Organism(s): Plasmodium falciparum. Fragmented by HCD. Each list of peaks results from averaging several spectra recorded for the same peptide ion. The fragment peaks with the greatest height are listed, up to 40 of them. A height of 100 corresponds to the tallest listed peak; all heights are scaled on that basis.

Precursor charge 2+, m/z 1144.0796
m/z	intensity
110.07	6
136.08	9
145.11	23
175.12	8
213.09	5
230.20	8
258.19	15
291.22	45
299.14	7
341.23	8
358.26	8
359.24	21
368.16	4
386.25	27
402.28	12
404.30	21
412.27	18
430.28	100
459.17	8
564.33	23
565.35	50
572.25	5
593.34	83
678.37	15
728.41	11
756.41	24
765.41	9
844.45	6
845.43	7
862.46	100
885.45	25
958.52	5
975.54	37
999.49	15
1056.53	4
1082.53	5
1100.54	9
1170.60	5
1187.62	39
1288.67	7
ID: (+144.10)-LTAYYENTPDLPSNC(+57.02)IK(+144.10)
Assignment confidence: high, 99%
PTMs: an iTRAQ 4-plex tag on the N-terminus, carbamidomethylation on C15 and an iTRAQ 4-plex tag on K17 | Chemical formula: C96[13C]6H159N23[15N]2O32S | Residues the ladder does not order: P9-D10
Explained peaks:
m/z 291.22: y1+
m/z 404.30: y2+
m/z 564.33: y3+
m/z 678.37: y4+
m/z 765.41: y5+
m/z 862.46: y6+
m/z 975.54: y7+
m/z 1187.62: y9+
m/z 1288.67: y10+
m/z 258.19: b1+
m/z 359.24: b2+
m/z 430.28: b3+
m/z 593.34: b4+
m/z 756.41: b5+
m/z 885.45: b6+
m/z 999.49: b7+
m/z 1100.54: b8+
m/z 844.45: y6-H2O+
m/z 845.43: y6-NH3+
m/z 958.52: y7-NH3+
m/z 1170.60: y9-NH3+
m/z 341.23: b2-H2O+
m/z 412.27: b3-H2O+
m/z 1082.53: b8-H2O+
m/z 230.20: a1+
m/z 402.28: a3+
m/z 565.35: a4+
m/z 728.41: a5+
m/z 213.09: PD internal
m/z 299.14: PSN internal
m/z 459.17: PSNC(+57.02) internal
m/z 572.25: PSNC(+57.02)I internal
m/z 136.08: imm Y
m/z 145.11: cleaved tag